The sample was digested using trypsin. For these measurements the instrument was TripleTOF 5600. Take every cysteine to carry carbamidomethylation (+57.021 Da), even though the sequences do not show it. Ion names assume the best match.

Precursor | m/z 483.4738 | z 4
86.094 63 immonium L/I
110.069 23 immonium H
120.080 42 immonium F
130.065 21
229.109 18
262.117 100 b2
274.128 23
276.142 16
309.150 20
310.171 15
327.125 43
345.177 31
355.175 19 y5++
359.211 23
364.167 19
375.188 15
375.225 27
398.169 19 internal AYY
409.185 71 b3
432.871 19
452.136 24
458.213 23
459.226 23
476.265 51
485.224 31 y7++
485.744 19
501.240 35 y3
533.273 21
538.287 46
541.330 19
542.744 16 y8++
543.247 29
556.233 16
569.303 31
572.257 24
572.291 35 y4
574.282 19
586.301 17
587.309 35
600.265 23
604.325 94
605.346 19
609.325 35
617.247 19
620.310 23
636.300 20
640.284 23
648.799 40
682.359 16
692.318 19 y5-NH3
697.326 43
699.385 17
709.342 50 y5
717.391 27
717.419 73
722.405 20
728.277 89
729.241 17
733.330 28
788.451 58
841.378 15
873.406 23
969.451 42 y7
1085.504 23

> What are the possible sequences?
FNFLNPNDPYHAYYR
P(correct): 99%

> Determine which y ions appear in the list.
y3, y4, y5, y7 and y8.

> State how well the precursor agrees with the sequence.
m/z (calc) = 483.4772; error = -7.1 ppm.

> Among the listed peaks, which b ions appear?
b2 and b3.

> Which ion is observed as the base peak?
m/z 262.117: b2, the first 2 residues (FN), charge 1+.